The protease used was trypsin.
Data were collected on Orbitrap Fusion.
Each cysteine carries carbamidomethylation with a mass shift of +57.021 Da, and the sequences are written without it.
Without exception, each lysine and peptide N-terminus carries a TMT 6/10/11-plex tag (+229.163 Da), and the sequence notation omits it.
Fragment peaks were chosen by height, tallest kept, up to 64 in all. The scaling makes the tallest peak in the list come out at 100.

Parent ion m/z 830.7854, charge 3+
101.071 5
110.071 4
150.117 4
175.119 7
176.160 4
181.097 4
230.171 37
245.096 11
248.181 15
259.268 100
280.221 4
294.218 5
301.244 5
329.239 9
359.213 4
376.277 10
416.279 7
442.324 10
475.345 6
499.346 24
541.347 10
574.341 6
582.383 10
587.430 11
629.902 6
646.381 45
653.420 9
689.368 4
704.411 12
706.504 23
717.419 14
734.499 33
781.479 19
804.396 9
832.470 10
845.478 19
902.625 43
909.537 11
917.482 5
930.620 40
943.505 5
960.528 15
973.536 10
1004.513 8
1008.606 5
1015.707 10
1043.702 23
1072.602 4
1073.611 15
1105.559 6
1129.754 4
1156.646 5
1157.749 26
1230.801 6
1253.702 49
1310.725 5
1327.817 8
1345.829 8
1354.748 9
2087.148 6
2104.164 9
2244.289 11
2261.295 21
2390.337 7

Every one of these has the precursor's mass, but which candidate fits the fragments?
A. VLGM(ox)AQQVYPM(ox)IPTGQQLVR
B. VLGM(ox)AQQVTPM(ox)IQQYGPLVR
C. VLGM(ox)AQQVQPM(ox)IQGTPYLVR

The peptide is VLGM(ox)AQQVTPM(ox)IQQYGPLVR (B). b and y ions with a match: 9 for A, 14 for B and 9 for C.

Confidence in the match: 99%
What each peak is:
1253.702,y11-64
646.381,b4
230.171,tag ion
499.346,b3
845.478,b6
781.479,b6-64
960.528,y8
1073.611,y9
717.419,b5
704.411,y6
909.537,b7-64
832.470,y7
582.383,b4-64
541.347,y5
973.536,b7
442.324,b2
1354.748,y12-64
653.420,b5-64
329.239,b1
175.119,y1
943.505,y8-17
101.071,Imm-Q
301.244,a1
1156.646,y10-64
1008.606,b8-64
1072.602,b8